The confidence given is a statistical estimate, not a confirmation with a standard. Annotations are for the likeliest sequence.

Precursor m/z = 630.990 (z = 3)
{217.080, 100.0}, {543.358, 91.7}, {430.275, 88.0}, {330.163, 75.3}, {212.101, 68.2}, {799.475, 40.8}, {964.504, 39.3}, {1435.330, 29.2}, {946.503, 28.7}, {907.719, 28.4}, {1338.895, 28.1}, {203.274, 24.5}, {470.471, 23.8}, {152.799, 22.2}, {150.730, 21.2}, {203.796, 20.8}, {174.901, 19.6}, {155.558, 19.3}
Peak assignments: 430.275 [y4], 543.358 [y5], 799.475 [y7], 946.503 [y8], 217.080 [b2], 330.163 [b3]
Possible identities:
1) SELIEEMLM[Oxidation]QQLAALR | 85%
2) none of these | 15%
Calculated monoisotopic mass: 1889.9591 Da
Matched intensity: 55%
Backbone bonds with an ion: 6 of 15
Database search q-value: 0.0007
Order taken from the database: S1-E2, I4-L8, A13-R16

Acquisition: Enzyme: trypsin. For these measurements the instrument was Orbitrap Fusion Lumos and fragmentation was done by HCD.